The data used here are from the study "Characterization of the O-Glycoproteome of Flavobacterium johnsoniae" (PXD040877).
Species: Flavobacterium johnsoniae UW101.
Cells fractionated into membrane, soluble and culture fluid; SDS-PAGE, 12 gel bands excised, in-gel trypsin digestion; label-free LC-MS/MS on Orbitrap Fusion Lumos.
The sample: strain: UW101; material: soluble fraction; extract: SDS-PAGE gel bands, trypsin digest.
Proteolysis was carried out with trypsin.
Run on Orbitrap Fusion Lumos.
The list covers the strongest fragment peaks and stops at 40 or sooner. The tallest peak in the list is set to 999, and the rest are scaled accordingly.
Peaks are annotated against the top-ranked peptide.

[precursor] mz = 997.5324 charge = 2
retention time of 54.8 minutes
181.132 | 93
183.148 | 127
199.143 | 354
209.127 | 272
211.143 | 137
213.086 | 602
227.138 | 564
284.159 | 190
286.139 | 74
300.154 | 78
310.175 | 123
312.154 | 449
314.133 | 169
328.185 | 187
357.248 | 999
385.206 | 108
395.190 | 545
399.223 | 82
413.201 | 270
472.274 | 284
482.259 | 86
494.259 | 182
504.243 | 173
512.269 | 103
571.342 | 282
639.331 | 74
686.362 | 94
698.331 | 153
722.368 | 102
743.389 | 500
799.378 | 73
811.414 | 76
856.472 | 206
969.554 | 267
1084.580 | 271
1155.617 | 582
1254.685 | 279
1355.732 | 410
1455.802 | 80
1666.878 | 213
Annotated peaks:
y3 +PIK	357.248
y4 +D	472.274
y5 +V	571.342
y6 +D	686.362
y7 +G	743.389
y8 +I	856.472
y9 +L	969.554
y10 +D	1084.580
y11 +A	1155.617
y12 +V	1254.685
y13 +T	1355.732
y16 +PDV	1666.878
b2 +[Acetyl]-LA	227.138
b3 +T	328.185
b6 +PDV	639.331
b2-H2O	209.127
b3-H2O	310.175
b7-H2O	722.368
a2	199.143
int PI-CO	183.148
int PI	211.143
int PD	213.086
int VAD	286.139
int ADL	300.154
int PDV	312.154
int TPD	314.133
int IGDV	385.206
int VADL	399.223
int TPDV	413.201
int PDVTV	512.269
Rank 1: [Acetyl]-LATPDVTVADLIGDVDPIK (leaning, 80%)